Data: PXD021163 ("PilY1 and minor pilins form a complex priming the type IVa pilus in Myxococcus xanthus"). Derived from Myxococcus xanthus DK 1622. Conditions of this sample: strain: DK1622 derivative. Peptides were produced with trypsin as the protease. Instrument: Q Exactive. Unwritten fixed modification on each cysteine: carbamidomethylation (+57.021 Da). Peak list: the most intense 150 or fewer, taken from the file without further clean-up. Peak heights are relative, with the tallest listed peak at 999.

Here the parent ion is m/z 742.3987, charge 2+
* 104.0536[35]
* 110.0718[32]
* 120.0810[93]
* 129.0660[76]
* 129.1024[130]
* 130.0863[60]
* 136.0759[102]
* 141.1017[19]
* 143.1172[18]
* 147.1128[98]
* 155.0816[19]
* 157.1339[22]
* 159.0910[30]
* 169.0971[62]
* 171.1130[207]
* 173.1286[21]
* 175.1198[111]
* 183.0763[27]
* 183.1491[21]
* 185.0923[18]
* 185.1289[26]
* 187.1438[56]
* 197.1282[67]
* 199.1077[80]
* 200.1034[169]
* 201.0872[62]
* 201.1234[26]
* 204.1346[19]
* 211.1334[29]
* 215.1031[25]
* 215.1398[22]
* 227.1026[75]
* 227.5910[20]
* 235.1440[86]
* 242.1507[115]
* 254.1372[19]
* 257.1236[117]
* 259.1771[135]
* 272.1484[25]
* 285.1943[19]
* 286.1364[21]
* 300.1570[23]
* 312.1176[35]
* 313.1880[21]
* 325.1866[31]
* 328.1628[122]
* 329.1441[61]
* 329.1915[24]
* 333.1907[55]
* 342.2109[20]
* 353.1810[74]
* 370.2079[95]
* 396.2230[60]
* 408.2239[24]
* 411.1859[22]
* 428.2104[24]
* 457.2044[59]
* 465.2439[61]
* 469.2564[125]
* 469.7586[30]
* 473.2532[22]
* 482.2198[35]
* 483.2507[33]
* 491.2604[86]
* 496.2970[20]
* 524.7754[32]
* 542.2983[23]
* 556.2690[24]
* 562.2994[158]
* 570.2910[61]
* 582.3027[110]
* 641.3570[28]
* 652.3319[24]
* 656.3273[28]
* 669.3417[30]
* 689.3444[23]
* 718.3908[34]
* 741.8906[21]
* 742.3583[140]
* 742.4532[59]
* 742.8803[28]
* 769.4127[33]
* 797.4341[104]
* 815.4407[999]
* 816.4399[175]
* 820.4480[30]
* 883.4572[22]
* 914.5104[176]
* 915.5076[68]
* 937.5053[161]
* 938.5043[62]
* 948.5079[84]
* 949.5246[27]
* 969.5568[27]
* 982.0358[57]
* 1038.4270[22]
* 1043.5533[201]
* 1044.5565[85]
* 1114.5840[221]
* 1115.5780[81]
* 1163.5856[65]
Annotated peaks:
147.1128 y1
333.1907 y2
491.2604 y4
562.2994 y5
718.3908 y7
815.4407 y8
408.2239 y8^2
914.5104 y9
1043.5533 y10
1114.5840 y11
171.1130 b2
242.1507 b3
370.2079 b4
570.2910 b6
129.1024 y1-H2O
130.0863 y1-NH3
473.2532 y4-H2O
797.4341 y8-H2O
353.1810 b4-NH3
652.3319 b7-NH3
143.1172 a2
342.2109 a4
129.0660 internal GA
155.0816 internal PG
183.0763 internal AE-H2O
197.1282 internal VP
200.1034 internal AQ
201.0872 internal AE
257.1236 internal GAQ
300.1570 internal AEV
325.1866 internal PGVA
328.1628 internal GAQA
329.1441 internal QAE
159.0910 immonium W
816.4399 y8 iso1
915.5076 y9 iso1
1044.5565 y10 iso1
1115.5780 y11 iso1
Proposed peptide: LGAQAEVPGVAGTWK (0.99)
Calculated mass: 1482.7831 Da | Mass error: -0.2 ppm | Intensity explained: 59% | Bonds covered: 11 of 14 | Source protein: histidine kinase (MXAN_6735, Q1CXM1) | Location: 898-912 | Species: Myxococcus xanthus | Measured neutral mass: 1482.783 Da | Residues whose order the peaks leave open: L1-G2, G9-V10, G12-T13